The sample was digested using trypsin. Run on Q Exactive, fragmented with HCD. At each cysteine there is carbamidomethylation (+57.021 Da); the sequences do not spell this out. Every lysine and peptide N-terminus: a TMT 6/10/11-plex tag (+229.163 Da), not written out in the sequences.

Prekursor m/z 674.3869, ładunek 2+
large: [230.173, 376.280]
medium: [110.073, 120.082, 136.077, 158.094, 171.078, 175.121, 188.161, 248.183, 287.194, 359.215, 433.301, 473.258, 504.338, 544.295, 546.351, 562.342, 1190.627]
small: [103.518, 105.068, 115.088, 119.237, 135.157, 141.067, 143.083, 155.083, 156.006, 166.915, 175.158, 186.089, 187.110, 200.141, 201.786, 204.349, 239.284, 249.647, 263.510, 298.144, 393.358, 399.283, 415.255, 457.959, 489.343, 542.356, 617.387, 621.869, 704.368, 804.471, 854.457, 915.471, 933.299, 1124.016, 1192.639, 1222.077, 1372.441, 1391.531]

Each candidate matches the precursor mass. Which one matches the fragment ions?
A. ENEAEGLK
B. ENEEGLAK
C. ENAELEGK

Answer: C
Matched b and y ions: 3 for A, 3 for B and 8 for C.

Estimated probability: 0.99
Peak identities: 376.280 y1, 433.301 y2, 562.342 y3, 804.471 y5, 359.215 b1, 473.258 b2, 544.295 b3, 915.471 b6, 230.173 intact tag